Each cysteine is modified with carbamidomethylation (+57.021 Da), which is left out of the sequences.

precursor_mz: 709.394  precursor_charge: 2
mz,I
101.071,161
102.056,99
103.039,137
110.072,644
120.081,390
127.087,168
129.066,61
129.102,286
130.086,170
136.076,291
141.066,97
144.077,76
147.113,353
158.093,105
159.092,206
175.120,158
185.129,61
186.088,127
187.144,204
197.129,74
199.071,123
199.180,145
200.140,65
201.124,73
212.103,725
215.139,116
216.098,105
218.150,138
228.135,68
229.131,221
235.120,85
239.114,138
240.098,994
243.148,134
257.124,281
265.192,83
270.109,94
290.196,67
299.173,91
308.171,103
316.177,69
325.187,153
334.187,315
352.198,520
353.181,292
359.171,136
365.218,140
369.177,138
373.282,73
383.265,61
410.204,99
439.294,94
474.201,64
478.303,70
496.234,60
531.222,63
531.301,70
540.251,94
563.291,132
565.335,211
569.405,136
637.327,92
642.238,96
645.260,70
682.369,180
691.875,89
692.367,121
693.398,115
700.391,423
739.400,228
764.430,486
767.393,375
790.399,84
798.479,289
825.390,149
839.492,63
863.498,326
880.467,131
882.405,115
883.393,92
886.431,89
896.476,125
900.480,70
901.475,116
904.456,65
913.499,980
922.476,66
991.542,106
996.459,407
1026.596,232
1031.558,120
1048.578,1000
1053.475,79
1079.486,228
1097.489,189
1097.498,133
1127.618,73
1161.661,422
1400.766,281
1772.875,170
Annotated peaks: no ion series assigned
Matches: unidentified
Neutral mass: 1416.773 Da

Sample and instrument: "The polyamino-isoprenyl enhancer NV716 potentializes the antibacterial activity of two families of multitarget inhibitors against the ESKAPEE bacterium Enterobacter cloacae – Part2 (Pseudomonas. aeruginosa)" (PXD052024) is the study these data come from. The sample analysed here came from Pseudomonas aeruginosa BWHPSA046. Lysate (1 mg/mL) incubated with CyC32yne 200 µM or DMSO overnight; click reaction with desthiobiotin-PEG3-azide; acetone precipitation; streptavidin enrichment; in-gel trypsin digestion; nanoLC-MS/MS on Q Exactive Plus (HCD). Experimental condition: strain: PAO1; material: total cell lysate; extract: streptavidin enrichment of desthiobiotin-clicked proteins. Protease for the digest: trypsin. The instrument was Q Exactive Plus. Peaks come from MaxQuant's processed lists, in which most multiply charged fragments are given as 1+.